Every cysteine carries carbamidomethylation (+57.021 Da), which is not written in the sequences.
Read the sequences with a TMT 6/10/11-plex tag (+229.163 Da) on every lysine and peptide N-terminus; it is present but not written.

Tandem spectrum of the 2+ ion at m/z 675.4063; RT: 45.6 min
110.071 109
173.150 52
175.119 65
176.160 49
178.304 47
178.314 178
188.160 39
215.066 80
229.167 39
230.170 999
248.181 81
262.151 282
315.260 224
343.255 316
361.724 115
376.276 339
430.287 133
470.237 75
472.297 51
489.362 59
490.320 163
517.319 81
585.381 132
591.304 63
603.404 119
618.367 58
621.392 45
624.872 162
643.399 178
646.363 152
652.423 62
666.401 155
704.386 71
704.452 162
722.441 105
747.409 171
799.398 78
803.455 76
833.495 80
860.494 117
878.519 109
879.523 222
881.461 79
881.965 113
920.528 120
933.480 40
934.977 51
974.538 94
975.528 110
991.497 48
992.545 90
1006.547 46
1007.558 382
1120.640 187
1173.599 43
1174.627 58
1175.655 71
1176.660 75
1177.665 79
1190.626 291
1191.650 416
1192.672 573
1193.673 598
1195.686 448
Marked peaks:
- 376.276: y1
- 490.320: y2
- 603.404: y3
- 704.452: y4
- 833.495: y5
- 920.528: y6
- 1007.558: y7
- 343.255: b1
- 430.287: b2
- 517.319: b3
- 646.363: b4
- 747.409: b5
- 860.494: b6
- 974.538: b7
- 315.260: a1
- 618.367: a4
- 666.401: parent-H2O++
- 230.170: intact tag
Plausible peptides:
* LSSETLNK (secure)
Monoisotopic mass: 1348.7968 Da
Mass error: +0.9 ppm
Cleavages seen: 7 of 7
Neutral mass: 1348.798 Da

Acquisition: Organism: Arabidopsis thaliana. Experimental condition: strain: Col-4; material: seedlings; genotype: wild type; medium: half-strength Murashige and Skoog, 1% sucrose, agar; fraction: 5. The protease here was trypsin. Spectra were acquired by HCD fragmentation; the instrument was Orbitrap Fusion Lumos.